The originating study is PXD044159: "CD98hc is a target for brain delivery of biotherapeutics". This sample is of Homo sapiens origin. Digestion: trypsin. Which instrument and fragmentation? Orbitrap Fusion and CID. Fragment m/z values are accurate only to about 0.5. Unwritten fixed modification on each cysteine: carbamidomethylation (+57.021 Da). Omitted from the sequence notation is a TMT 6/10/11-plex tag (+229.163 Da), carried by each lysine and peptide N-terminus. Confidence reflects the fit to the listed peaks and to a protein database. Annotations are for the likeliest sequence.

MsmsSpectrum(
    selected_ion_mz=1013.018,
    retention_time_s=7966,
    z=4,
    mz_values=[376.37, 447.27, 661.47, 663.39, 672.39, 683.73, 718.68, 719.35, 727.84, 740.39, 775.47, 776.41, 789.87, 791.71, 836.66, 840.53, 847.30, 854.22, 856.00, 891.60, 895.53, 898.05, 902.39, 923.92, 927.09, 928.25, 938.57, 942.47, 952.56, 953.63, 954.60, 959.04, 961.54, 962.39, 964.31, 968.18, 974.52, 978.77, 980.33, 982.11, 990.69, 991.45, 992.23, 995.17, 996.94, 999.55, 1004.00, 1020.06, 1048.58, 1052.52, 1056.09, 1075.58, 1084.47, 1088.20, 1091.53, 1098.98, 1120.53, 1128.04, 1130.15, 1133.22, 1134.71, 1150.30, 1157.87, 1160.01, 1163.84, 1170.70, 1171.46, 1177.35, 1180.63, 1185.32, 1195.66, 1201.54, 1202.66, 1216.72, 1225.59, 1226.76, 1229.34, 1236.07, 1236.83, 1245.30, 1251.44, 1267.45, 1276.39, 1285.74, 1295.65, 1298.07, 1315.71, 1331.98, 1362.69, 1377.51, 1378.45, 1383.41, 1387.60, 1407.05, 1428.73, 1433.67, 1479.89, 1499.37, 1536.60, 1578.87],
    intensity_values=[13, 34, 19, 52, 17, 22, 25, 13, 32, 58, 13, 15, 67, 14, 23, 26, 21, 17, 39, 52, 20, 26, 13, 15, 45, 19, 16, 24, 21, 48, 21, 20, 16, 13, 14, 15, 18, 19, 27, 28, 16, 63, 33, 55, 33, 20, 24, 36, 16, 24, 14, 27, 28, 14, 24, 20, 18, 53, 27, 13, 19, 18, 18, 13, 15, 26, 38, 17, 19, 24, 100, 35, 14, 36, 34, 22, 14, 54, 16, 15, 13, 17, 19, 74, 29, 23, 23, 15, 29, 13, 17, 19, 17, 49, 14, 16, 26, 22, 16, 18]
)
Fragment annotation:
376.37,y1 +K
447.27,y2 +A
661.47,y4 +TI
776.41,y5 +D
663.39,y10(2+)
727.84,y11(2+) +E
856.00,y13(2+) +QQ
891.60,y14(2+) +A
927.09,y15(2+) +A
991.45,y16(2+) +E
1020.06,y17(2+) +G
1084.47,y18(2+) +E
1128.04,y19(2+) +S
1171.46,y20(2+) +S
1236.07,y21(2+) +E
1285.74,y22(2+) +V
1377.51,y24(2+) +AI
1499.37,y26(2+) +QD
672.39,b5
840.53,b7 +PA
953.63,b8 +I
1052.52,b9 +V
1180.63,b10 +Q
1295.65,b11 +D
1479.89,b13 +AI
1578.87,b14 +V
1098.98,b20(2+)
1134.71,b21(2+) +A
1298.07,b24(2+) +AQQ
1362.69,b25(2+) +E
996.94,b18-H2O(2+)
954.60,b8+i
Top candidate: LASGNPAIVQDAIVESSEGEAAQQEPEHGEDTIAK
Confidence: 99%
Mods: only the fixed ones
Explained intensity: 40%
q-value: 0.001
Species: Homo sapiens
Order taken from the database: L1-N5, P6-A7, A12-I13, P26-E30, T32-I33